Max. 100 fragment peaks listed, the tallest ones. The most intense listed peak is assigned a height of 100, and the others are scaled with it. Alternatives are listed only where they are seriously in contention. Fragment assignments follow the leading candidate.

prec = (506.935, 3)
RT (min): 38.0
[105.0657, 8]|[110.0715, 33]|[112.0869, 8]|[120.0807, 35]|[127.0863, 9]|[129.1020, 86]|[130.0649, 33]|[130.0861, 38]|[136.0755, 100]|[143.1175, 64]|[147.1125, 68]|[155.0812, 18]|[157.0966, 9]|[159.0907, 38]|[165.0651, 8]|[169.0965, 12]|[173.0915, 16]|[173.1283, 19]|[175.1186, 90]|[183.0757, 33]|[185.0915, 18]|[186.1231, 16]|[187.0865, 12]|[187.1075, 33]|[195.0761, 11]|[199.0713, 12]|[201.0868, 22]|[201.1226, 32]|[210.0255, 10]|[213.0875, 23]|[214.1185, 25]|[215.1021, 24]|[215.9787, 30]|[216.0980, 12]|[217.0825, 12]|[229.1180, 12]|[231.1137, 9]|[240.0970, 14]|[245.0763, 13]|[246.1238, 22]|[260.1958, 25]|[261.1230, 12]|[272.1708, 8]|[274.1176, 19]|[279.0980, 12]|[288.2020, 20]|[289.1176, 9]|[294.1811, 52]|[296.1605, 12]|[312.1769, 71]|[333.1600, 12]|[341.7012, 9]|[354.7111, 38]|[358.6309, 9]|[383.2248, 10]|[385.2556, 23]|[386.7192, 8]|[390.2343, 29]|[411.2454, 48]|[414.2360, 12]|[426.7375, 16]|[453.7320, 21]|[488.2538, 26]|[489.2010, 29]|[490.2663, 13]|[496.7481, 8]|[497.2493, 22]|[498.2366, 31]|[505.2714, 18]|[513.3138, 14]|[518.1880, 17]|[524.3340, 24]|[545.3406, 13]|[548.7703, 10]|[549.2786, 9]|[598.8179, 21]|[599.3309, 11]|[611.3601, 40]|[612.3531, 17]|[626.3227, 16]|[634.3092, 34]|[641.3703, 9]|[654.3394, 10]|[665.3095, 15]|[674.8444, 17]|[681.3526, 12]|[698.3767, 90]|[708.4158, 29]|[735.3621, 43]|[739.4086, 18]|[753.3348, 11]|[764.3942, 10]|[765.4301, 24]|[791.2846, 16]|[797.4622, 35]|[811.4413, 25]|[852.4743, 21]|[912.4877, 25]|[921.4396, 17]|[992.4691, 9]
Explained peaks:
175.1186 → y1
505.2714 → y4
634.3092 → y5
735.3621 → y6
921.4396 → y7
992.4691 → y8
674.8444 → y11++
414.2360 → b3
143.1175 → a1
112.0869 → Imm-R-NH3
159.0907 → Imm-W
Ranking:
1. [+57.0215]-IKDIAWTEDSKR: 70%

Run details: Sample from Mus musculus. The study asks whether glycolipid- and galectin-driven (GL-Lect) endocytosis operates in mouse intestinal enterocytes. Galectins in jejunum enterocyte lysates were enriched with lactose beads and identified by MS. His-tagged galectin-3 bound to jejunum (versus PBS alone) was pulled down with Ni-NTA to identify its binding partners. Conditions of this sample: strain: C57BL/6; material: jejunum enterocytes. The digesting enzyme was trypsin. Fragmented by HCD.